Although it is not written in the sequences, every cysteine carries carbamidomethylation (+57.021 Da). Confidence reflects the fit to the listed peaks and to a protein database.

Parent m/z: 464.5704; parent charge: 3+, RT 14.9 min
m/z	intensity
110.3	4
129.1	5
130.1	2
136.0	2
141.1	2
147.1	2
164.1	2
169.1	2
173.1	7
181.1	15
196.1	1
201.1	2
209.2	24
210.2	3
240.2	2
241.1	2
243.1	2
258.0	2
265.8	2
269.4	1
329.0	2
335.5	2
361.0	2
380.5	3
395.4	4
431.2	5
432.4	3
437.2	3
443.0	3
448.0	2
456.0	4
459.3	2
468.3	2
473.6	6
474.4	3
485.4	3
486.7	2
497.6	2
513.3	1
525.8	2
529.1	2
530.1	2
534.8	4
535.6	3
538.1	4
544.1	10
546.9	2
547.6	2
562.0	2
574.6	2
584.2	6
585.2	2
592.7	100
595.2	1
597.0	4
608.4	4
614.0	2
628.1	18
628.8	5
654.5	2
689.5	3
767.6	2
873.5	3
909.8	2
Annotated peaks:
| m/z | ion |
|---|---|
| 485.4 | y(4) |
| 544.1 | y(10)^2+ |
| 592.7 | y(11)^2+ +P |
| 628.1 | y(12)^2+ +A |
| 209.2 | b(2) +HA |
| 608.4 | b(6) |
| 181.1 | a(2) |
Call: HAPCAALGEGRRP - 99%
Modified residues: only the fixed ones
Monoisotopic mass: 1390.6888 Da
Cleavages seen: 5 of 12
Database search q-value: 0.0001
Order not fixed by the main ion series: C4-A6, L7-E9, G10-P13

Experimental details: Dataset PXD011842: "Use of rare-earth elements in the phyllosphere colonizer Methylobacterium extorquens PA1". The biological source of the sample is Methylorubrum extorquens PA1. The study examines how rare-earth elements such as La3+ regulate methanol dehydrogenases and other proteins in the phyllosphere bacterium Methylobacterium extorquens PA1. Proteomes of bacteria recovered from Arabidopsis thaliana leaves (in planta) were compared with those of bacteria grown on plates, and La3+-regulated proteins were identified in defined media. Recorded for this sample: strain: PA1; material: bacterial cells. Protein cleavage by trypsin. Fragmentation: HCD; instrument: Orbitrap Fusion. Fragment tolerance: 0.5 m/z.